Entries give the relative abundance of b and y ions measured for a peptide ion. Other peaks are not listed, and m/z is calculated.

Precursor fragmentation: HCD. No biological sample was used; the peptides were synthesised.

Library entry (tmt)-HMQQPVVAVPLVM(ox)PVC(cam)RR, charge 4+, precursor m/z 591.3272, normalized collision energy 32
-----
mz 175.12 intensity 11 = y1
mz 313.67 intensity 38 = b3 2+
mz 367.23 intensity 41 = b1
mz 377.70 intensity 100 = b4 2+
mz 381.88 intensity 5 = y9 3+
mz 426.22 intensity 24 = b5 2+
mz 467.24 intensity 11 = y7 2+
mz 475.76 intensity 30 = b6 2+
mz 498.27 intensity 22 = b2
mz 523.78 intensity 3 = y8 2+
mz 525.29 intensity 14 = b7 2+
mz 536.97 intensity 5 = y14 3+
mz 560.81 intensity 5 = b8 2+
mz 572.31 intensity 62 = y9 2+
mz 621.84 intensity 14 = y10 2+
mz 622.35 intensity 11 = y16 3+
mz 626.33 intensity 49 = b3
mz 657.36 intensity 35 = y11 2+
mz 658.87 intensity 5 = b10 2+
mz 706.90 intensity 57 = y12 2+
mz 754.39 intensity 51 = b4
mz 756.43 intensity 16 = y13 2+
mz 804.96 intensity 41 = y14 2+
-----

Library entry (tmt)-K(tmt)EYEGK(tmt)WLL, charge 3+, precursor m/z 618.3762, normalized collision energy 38
-----
mz 132.10 intensity 6 = y1
mz 245.19 intensity 13 = y2
mz 294.22 intensity 35 = b1 2+
mz 358.74 intensity 100 = b2 2+
mz 394.77 intensity 10 = y4 2+
mz 440.27 intensity 46 = b3 2+
mz 504.79 intensity 75 = b4 2+
mz 533.30 intensity 15 = b5 2+
mz 587.43 intensity 13 = b1
mz 711.93 intensity 37 = b6 2+
mz 716.47 intensity 12 = b2
mz 788.52 intensity 12 = y4
mz 804.97 intensity 6 = b7 2+
mz 845.54 intensity 44 = y5
mz 861.51 intensity 6 = b8 2+
mz 879.53 intensity 8 = b3
mz 974.59 intensity 19 = y6
mz 1008.58 intensity 10 = b4
mz 1137.65 intensity 15 = y7
mz 1266.69 intensity 15 = y8
-----

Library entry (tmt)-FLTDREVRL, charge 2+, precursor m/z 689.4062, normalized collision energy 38
-----
mz 288.20 intensity 7 = y2
mz 336.71 intensity 4 = y5 2+
mz 377.24 intensity 19 = b1
mz 387.27 intensity 51 = y3
mz 490.32 intensity 14 = b2
mz 496.27 intensity 7 = b6 2+
mz 516.31 intensity 6 = y4
mz 545.81 intensity 7 = b7 2+
mz 591.37 intensity 7 = b3
mz 623.86 intensity 100 = b8 2+
mz 672.42 intensity 41 = y5
mz 706.40 intensity 59 = b4
mz 862.50 intensity 6 = b5
mz 991.54 intensity 15 = b6
mz 1090.61 intensity 8 = b7
-----

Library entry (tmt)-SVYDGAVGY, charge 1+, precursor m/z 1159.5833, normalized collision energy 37
-----
mz 182.08 intensity 1 = y1
mz 239.10 intensity 2 = y2
mz 317.20 intensity 73 = b1
mz 416.27 intensity 53 = b2
mz 579.33 intensity 24 = b3
mz 694.36 intensity 100 = b4
mz 751.38 intensity 73 = b5
mz 822.42 intensity 50 = b6
mz 921.49 intensity 8 = b7
mz 978.51 intensity 4 = b8
-----

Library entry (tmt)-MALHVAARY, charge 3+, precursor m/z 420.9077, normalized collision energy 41
-----
mz 182.08 intensity 2 = y1
mz 290.17 intensity 1 = y5 2+
mz 338.18 intensity 1 = y2
mz 341.70 intensity 2 = b4 2+
mz 361.21 intensity 48 = b1
mz 409.22 intensity 3 = y3
mz 432.25 intensity 100 = b2
mz 480.26 intensity 25 = y4
mz 545.33 intensity 50 = b3
mz 579.32 intensity 21 = y5
mz 682.39 intensity 2 = b4
mz 716.38 intensity 3 = y6
mz 900.51 intensity 1 = y8
-----

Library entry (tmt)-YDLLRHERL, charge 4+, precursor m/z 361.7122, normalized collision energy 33
-----
mz 132.10 intensity 1 = y1
mz 275.17 intensity 2 = y6 3+
mz 277.66 intensity 7 = y4 2+
mz 288.20 intensity 7 = y2
mz 312.86 intensity 4 = y7 3+
mz 355.71 intensity 78 = y5 2+
mz 393.23 intensity 38 = b1
mz 412.25 intensity 100 = y6 2+
mz 417.25 intensity 16 = y3
mz 438.25 intensity 1 = b8 3+
mz 445.77 intensity 3 = b5 2+
mz 468.79 intensity 19 = y7 2+
mz 508.26 intensity 75 = b2
mz 526.30 intensity 8 = y8 2+
mz 554.30 intensity 12 = y4
mz 621.34 intensity 4 = b3
mz 734.43 intensity 1 = b4
-----

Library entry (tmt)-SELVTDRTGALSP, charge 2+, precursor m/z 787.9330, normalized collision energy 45
-----
mz 116.07 intensity 55 = y1
mz 203.10 intensity 38 = y2
mz 317.20 intensity 40 = b1
mz 446.24 intensity 100 = b2
mz 515.79 intensity 6 = b7 2+
mz 559.33 intensity 95 = b3
mz 594.82 intensity 5 = b9 2+
mz 630.34 intensity 5 = b10 2+
mz 658.40 intensity 77 = b4
mz 686.89 intensity 3 = b11 2+
mz 701.39 intensity 50 = y7
mz 730.40 intensity 4 = b12 2+
mz 759.45 intensity 20 = b5
mz 816.42 intensity 6 = y8
mz 874.47 intensity 37 = b6
mz 917.47 intensity 7 = y9
mz 1016.54 intensity 6 = y10
mz 1129.62 intensity 9 = y11
mz 1258.66 intensity 4 = y12
-----